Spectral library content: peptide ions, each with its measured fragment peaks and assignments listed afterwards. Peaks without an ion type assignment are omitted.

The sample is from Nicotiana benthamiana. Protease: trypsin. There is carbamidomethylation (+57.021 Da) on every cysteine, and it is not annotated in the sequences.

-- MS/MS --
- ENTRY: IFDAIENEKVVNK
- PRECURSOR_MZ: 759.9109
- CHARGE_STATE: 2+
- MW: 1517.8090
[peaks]
mass=261.152;height=12 [y_2]
mass=360.228;height=7 [y_3]
mass=376.185;height=22 [b_3]
mass=447.223;height=9 [b_4]
mass=563.808;height=5 [y_10-NH3++]
mass=572.319;height=8 [y_10++]
mass=587.380;height=11 [y_5]
mass=830.466;height=28 [y_7]
mass=941.499;height=9 [y_8-H2O]
mass=959.511;height=25 [y_8]
mass=1072.592;height=10 [y_9]
mass=1143.655;height=7 [y_10]
mass=1241.632;height=6 [b_11-NH3]
mass=1405.728;height=35 [y_12]
mass=1518.815;height=100 [prec]
Probability correct: 99%

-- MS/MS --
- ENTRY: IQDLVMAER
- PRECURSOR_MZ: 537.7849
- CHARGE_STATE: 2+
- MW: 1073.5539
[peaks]
mass=417.205;height=21 [y_7++]
mass=452.254;height=11 [b_4-H2O]
mass=470.260;height=9 [b_4]
mass=472.231;height=9 [y_8-H2O++]
mass=506.237;height=11 [y_4]
mass=605.315;height=38 [y_5]
mass=700.375;height=12 [b_6]
mass=718.383;height=4 [y_6]
mass=833.422;height=100 [y_7]
Probability correct: 95%

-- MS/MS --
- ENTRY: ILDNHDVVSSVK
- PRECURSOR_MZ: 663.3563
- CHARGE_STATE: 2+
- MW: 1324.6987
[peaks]
mass=227.171;height=8 [b_2]
mass=420.242;height=45 [y_4]
mass=451.227;height=9 [internal-HDVV]
mass=482.160;height=14 [internal-DNHD]
mass=492.756;height=41 [y_9++]
mass=519.306;height=11 [y_5]
mass=550.270;height=100 [y_10++]
mass=593.297;height=36 [b_5]
mass=606.813;height=25 [y_11++]
mass=691.308;height=15 [b_6-NH3]
mass=708.321;height=44 [b_6]
mass=733.398;height=13 [y_7]
mass=807.391;height=5 [b_7]
mass=870.454;height=17 [y_8]
mass=878.471;height=7 [a_8]
mass=906.473;height=18 [b_8]
mass=975.482;height=17 [b_9-H2O]
mass=984.523;height=11 [y_9]
mass=993.502;height=13 [b_9]
mass=1099.535;height=33 [y_10]
mass=1179.586;height=11 [b_11]
mass=1212.620;height=7 [y_11]
Probability correct: 99%

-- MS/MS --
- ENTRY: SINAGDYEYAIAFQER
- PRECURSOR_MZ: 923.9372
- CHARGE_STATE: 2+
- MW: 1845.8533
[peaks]
mass=304.157;height=11 [y_2]
mass=315.167;height=17 [b_3]
mass=358.132;height=27 [internal-NAGD]
mass=386.202;height=30 [b_4]
mass=432.214;height=30 [y_3]
mass=541.220;height=8 [b_6-NH3]
mass=579.289;height=46 [y_4]
mass=650.324;height=63 [y_5]
mass=763.414;height=73 [y_6]
mass=823.873;height=13 [y_14++]
mass=834.445;height=100 [y_7]
mass=914.919;height=26 [prec-H2O++]
mass=997.517;height=49 [y_8]
mass=1066.444;height=10 [b_10-H2O]
mass=1126.549;height=27 [y_9]
mass=1289.597;height=18 [y_10]
Probability correct: 99%